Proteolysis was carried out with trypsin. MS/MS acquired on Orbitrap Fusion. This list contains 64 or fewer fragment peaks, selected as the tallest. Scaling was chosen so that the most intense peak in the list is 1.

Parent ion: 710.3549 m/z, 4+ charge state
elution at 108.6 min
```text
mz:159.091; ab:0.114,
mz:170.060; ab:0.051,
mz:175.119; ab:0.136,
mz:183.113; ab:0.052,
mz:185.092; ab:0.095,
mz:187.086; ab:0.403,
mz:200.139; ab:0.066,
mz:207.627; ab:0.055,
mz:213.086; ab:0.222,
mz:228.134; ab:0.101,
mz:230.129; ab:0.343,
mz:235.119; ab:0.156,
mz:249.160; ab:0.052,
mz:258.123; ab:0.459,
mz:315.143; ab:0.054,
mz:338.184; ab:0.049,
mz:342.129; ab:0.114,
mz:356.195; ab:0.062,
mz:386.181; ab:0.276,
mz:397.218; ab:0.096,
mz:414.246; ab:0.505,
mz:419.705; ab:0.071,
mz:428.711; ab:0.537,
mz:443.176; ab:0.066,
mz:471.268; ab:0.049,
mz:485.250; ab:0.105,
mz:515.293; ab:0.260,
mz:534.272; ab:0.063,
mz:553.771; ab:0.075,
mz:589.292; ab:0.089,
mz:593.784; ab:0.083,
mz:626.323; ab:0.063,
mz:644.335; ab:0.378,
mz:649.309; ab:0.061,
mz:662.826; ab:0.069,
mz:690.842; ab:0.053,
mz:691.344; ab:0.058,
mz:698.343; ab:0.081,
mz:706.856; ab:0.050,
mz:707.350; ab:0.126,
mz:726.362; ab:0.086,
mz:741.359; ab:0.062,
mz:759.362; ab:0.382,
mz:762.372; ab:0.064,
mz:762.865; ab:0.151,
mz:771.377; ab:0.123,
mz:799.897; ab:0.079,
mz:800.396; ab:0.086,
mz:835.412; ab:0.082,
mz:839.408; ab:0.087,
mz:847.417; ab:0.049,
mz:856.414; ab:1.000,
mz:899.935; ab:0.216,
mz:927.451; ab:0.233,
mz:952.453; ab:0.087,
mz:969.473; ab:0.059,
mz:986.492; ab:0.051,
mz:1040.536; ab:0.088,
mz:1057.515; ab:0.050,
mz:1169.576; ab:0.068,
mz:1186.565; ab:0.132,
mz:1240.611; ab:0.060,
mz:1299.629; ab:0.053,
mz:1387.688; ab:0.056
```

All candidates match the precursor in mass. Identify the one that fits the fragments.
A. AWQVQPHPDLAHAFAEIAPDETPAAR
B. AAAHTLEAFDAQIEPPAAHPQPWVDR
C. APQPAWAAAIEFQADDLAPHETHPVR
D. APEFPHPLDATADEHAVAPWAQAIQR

A, i.e. AWQVQPHPDLAHAFAEIAPDETPAAR. Matched b and y ions by option: 22 for A, 2 for B, 1 for C and 2 for D.

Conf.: almost certain
Peaks accounted for: 175.119: y1, 414.246: y4, 207.627: y4++, 515.293: y5, 644.335: y6, 759.362: y7, 856.414: y8, 428.711: y8++, 927.451: y9, 1040.536: y10, 1169.576: y11, 1240.611: y12, 1387.688: y13, 258.123: b2, 386.181: b3, 485.250: b4, 847.417: b7, 690.842: b12++, 726.362: b13++, 799.897: b14++, 835.412: b15++, 899.935: b16++, 397.218: y4-NH3, 626.323: y6-H2O, 741.359: y7-H2O, 419.705: y8-H2O++, 230.129: a2, 185.092: internal PD-CO, 200.139: internal QV-CO, 213.086: internal PD, 228.134: internal QV, 235.119: internal PH, 315.143: internal WQ, 342.129: internal PDE, 356.195: internal QVQ, 443.176: internal PDET, 159.091: W immonium, 691.344: b12++ isotope, 800.396: b14++ isotope